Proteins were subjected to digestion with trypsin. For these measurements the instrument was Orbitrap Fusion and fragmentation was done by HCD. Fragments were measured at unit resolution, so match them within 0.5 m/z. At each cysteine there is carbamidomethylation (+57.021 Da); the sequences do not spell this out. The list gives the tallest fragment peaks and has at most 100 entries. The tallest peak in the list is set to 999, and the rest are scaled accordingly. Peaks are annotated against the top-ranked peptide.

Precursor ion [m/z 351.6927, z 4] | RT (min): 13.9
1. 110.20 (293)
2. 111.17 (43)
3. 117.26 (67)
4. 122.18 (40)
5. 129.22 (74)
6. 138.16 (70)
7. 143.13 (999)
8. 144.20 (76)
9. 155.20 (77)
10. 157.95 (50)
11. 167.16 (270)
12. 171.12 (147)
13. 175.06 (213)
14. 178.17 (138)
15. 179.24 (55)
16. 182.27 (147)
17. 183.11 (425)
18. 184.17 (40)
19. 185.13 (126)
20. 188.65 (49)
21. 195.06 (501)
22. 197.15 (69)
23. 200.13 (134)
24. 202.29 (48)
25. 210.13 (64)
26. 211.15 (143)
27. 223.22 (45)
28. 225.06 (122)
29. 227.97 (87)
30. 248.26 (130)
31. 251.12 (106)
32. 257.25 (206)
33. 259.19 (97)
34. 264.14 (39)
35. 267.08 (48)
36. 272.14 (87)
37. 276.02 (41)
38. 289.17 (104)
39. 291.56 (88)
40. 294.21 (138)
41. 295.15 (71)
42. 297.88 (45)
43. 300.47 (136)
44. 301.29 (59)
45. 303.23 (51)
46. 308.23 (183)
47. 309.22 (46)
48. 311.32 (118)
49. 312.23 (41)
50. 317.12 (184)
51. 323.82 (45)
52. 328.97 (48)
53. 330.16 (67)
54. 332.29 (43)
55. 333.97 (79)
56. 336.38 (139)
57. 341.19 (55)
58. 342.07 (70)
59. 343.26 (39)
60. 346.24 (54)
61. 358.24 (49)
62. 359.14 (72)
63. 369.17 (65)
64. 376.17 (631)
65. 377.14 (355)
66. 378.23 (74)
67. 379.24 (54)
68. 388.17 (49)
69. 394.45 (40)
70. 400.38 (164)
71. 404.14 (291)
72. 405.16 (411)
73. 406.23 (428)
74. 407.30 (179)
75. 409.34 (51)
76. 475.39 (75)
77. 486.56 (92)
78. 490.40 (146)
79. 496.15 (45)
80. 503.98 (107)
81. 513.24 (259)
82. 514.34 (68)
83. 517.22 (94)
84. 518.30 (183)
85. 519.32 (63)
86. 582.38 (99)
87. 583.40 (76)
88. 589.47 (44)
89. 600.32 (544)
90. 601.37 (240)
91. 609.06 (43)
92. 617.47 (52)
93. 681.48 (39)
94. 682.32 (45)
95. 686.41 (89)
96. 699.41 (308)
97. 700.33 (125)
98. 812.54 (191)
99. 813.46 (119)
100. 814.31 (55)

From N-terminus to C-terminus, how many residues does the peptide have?
It has 13 residues.

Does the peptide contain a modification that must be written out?
None to report.

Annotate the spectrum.
175.06 = y1 +R | 289.17 = y2 +N | 376.17 = y3 +S | 513.24 = y4 +H | 257.25 = y4^2 | 600.32 = y5 +S | 699.41 = y6 +V | 812.54 = y7 +L | 475.39 = y8^2 +H | 503.98 = y9^2 +G | 617.47 = y11^2 +QV | 171.12 = b2 +AV | 272.14 = y2-NH3 | 359.14 = y3-NH3 | 143.13 = a2 | 110.20 = Imm-H | 514.34 = y4 13C | 601.37 = y5 13C | 700.33 = y6 13C | 813.46 = y7 13C

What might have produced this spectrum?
{"AVQVGHLVSHSNR": "almost certain"}

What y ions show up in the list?
y1, y2, y3, y4, y5, y6, y7, y8, y9 and y11.